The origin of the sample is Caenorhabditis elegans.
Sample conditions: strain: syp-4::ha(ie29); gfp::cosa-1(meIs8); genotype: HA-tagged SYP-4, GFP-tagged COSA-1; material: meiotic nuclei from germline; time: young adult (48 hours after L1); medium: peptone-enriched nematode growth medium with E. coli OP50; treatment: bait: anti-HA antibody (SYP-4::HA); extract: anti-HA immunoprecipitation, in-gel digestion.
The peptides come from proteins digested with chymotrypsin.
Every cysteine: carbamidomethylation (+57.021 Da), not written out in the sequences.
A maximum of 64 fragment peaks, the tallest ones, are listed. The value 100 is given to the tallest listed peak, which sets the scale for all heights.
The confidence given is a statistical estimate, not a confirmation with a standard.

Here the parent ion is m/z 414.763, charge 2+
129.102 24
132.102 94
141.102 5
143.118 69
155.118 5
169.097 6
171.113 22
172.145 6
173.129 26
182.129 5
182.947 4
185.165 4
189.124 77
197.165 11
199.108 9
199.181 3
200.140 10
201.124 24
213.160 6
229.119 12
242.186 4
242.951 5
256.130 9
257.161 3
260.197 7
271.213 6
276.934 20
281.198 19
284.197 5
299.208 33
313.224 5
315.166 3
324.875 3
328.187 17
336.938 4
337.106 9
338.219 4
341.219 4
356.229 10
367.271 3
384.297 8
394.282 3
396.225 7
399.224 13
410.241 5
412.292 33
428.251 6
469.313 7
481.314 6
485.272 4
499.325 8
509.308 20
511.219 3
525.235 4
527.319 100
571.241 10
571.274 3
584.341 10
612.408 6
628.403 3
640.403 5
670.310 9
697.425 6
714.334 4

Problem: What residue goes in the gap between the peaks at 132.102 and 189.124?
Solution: For a gap of 57.022, the match is glycine (G), with residue mass 57.021.

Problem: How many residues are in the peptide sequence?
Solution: The peptide has 8 residues.

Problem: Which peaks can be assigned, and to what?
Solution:
132.102  y1 +L
189.124  y2 +G
200.140  b2 +KA
299.208  b3 +V
412.292  b4 +L
527.319  b5 +D
640.403  b6 +I
697.425  b7 +G
171.113  y2-H2O
284.197  y3-H2O
399.224  y4-H2O
182.129  b2-H2O
281.198  b3-H2O
394.282  b4-H2O
509.308  b5-H2O
172.145  a2
271.213  a3
384.297  a4
499.325  a5
612.408  a6
185.165  int VL-CO
201.124  int LD-CO
213.160  int VL
229.119  int LD
328.187  int VLD

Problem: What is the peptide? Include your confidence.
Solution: KAVLDIGL
Probability: 0.99
Alternative assignments: nothing close

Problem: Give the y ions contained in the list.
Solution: y1 and y2.

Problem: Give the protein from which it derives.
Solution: Large ribosomal subunit protein uL18 (rpl-5, P49405), residues 142 to 149.